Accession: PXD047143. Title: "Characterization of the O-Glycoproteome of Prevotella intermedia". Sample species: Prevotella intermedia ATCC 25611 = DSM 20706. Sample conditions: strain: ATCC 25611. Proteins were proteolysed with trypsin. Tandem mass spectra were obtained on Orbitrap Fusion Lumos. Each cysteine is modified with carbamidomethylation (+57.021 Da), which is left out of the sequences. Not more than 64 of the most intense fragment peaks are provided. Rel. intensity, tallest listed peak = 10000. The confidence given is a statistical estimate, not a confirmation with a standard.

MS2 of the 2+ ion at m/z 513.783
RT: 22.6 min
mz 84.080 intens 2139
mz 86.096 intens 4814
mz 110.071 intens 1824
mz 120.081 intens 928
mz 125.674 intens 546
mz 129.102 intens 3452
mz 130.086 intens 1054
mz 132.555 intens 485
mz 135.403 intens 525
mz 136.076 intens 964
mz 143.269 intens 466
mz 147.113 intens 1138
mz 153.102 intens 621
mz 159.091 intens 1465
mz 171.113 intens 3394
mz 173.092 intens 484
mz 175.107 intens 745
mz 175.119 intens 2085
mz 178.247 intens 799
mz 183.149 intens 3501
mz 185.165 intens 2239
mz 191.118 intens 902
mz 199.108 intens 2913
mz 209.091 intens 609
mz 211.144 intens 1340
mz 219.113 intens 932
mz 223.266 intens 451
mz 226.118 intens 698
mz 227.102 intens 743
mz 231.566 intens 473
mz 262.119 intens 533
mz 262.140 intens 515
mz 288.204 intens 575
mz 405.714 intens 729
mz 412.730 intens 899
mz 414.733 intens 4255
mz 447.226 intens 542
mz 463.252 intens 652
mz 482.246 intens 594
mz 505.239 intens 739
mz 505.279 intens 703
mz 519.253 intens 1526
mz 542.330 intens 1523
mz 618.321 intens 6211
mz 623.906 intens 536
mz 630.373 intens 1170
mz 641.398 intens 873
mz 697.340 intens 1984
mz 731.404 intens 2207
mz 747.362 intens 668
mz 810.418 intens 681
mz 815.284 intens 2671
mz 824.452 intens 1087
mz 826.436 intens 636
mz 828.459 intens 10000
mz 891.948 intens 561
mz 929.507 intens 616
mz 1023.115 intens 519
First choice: PTPIVENTR
Certainty: very strong, 99%
Modified residues: none | Elemental formula: C44H75N13O15 | Monoisotopic mass: 1025.5506 Da | Intensity explained: 49% | Precursor neutral mass: 1025.551 Da | Cleavage: one end was not made by the enzyme
Matched peaks:
mz 84.080 intens 2139 unassigned
mz 86.096 intens 4814 immonium L/I
mz 110.071 intens 1824 unassigned
mz 120.081 intens 928 unassigned
mz 125.674 intens 546 unassigned
mz 129.102 intens 3452 unassigned
mz 130.086 intens 1054 unassigned
mz 132.555 intens 485 unassigned
mz 135.403 intens 525 unassigned
mz 136.076 intens 964 unassigned
mz 143.269 intens 466 unassigned
mz 147.113 intens 1138 unassigned
mz 153.102 intens 621 unassigned
mz 159.091 intens 1465 unassigned
mz 171.113 intens 3394 a2
mz 173.092 intens 484 unassigned
mz 175.107 intens 745 unassigned
mz 175.119 intens 2085 y1
mz 178.247 intens 799 unassigned
mz 183.149 intens 3501 int(PI-CO)
mz 185.165 intens 2239 unassigned
mz 191.118 intens 902 unassigned
mz 199.108 intens 2913 b2
mz 209.091 intens 609 unassigned
mz 211.144 intens 1340 int(PI)
mz 219.113 intens 932 unassigned
mz 223.266 intens 451 unassigned
mz 226.118 intens 698 unassigned
mz 227.102 intens 743 unassigned
mz 231.566 intens 473 unassigned
mz 262.119 intens 533 unassigned
mz 262.140 intens 515 unassigned
mz 288.204 intens 575 unassigned
mz 405.714 intens 729 unassigned
mz 412.730 intens 899 unassigned
mz 414.733 intens 4255 y7++
mz 447.226 intens 542 unassigned
mz 463.252 intens 652 unassigned
mz 482.246 intens 594 unassigned
mz 505.239 intens 739 unassigned
mz 505.279 intens 703 unassigned
mz 519.253 intens 1526 y4
mz 542.330 intens 1523 unassigned
mz 618.321 intens 6211 y5
mz 623.906 intens 536 unassigned
mz 630.373 intens 1170 unassigned
mz 641.398 intens 873 unassigned
mz 697.340 intens 1984 unassigned
mz 731.404 intens 2207 y6
mz 747.362 intens 668 unassigned
mz 810.418 intens 681 unassigned
mz 815.284 intens 2671 unassigned
mz 824.452 intens 1087 unassigned
mz 826.436 intens 636 unassigned
mz 828.459 intens 10000 y7
mz 891.948 intens 561 unassigned
mz 929.507 intens 616 y8
mz 1023.115 intens 519 unassigned